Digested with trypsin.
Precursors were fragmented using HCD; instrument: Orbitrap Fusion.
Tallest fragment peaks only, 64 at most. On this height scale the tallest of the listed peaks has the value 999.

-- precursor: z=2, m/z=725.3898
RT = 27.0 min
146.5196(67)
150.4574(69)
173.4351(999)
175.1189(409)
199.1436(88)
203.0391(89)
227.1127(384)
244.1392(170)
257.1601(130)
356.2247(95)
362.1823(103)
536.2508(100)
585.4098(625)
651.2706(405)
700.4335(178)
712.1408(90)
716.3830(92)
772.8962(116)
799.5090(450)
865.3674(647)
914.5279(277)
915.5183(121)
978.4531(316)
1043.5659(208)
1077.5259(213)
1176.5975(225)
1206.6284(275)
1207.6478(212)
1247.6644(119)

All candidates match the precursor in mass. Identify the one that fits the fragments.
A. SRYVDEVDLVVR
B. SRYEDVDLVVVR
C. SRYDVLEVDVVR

Answer B: SRYEDVDLVVVR. Per candidate, the matched b and y ions number 7 for A, 14 for B and 7 for C.

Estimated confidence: very strong
Fragment ions: 175.1189 = y1 | 199.1436 = int VV | 227.1127 = b2-NH3 | 244.1392 = b2 | 257.1601 = y2-NH3 | 356.2247 = y3-NH3 | 536.2508 = b4 | 585.4098 = y5 | 651.2706 = b5 | 700.4335 = y6 | 716.3830 = precursor-H2O++ | 799.5090 = y7 | 865.3674 = b7 | 914.5279 = y8 | 978.4531 = b8 | 1043.5659 = y9 | 1077.5259 = b9 | 1176.5975 = b10 | 1206.6284 = y10